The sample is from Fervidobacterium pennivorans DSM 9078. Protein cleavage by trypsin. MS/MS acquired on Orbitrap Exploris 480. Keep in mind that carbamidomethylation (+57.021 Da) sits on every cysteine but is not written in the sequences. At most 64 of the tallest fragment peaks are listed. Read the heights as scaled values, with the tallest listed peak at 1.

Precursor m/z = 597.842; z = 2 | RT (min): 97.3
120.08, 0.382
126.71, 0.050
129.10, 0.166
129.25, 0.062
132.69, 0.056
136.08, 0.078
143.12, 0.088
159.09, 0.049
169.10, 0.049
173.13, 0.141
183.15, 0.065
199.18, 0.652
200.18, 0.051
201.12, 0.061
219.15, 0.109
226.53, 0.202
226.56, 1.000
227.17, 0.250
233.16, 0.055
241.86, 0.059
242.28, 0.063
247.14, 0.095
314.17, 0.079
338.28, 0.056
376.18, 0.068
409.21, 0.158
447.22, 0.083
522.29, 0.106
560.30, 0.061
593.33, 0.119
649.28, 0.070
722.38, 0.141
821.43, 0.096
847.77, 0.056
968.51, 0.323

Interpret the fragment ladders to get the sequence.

The precursor m/z of 597.842 at charge 2+ translates to a neutral mass of 1193.669 Da.

y series | from C-terminus | start H2O + H+ (19.018):
y(n) 409.21: +390.19 = a gap that this step does not resolve
y(n) 522.29: +113.08 = L/I
y(n) 593.33: +71.04 = A
y(n) 722.38: +129.05 = E
y(n) 821.43: +99.05 = V
y(n) 968.51: +147.08 = F
Last y ion to MH+: 226.17 = a mass that would fit L/I + L/I

Result: <226.17>FVEAL<390.19>, incomplete where a mass is shown. L = Leu or Ile.

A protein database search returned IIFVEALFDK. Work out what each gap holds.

- II: calculated 226.168, observed 226.17
- FDK: calculated 390.190, observed 390.19
The whole peptide comes to 1193.670 Da, against 1193.669 measured.

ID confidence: confident
Peaks accounted for:
* 120.08 = imm. F
* 129.10 = y1-H2O
* 199.18 = a2
* 219.15 = int FV-CO
* 227.17 = b2
* 247.14 = int FV
* 314.17 = int EAL
* 376.18 = int FVE
* 409.21 = y3
* 447.22 = int FVEA
* 522.29 = y4
* 593.33 = y5
* 722.38 = y6
* 821.43 = y7
* 968.51 = y8